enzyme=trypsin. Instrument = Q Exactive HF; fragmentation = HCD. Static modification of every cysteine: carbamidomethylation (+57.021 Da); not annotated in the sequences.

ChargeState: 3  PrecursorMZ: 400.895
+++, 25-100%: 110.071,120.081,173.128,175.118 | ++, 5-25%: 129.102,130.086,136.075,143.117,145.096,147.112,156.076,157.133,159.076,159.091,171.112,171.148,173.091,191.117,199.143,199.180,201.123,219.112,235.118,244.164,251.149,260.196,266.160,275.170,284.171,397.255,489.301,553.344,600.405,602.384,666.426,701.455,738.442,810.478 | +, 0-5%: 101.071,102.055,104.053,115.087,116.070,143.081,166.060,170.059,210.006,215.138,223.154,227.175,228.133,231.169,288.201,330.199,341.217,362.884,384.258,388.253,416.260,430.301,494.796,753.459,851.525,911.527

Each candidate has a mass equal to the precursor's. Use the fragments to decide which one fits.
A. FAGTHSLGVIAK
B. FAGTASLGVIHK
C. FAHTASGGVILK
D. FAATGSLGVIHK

The answer is FAATGSLGVIHK, option D.

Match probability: 0.99
Peaks accounted for: 110.071: imm. H | 120.081: imm. F | 129.102: y1-H2O | 130.086: y1-NH3 | 147.112: y1 | 191.117: a2 | 219.112: b2 | 266.160: y2-H2O | 284.171: y2 | 397.255: y3 | 553.344: y5 | 666.426: y6 | 753.459: y7 | 810.478: y8 | 911.527: y9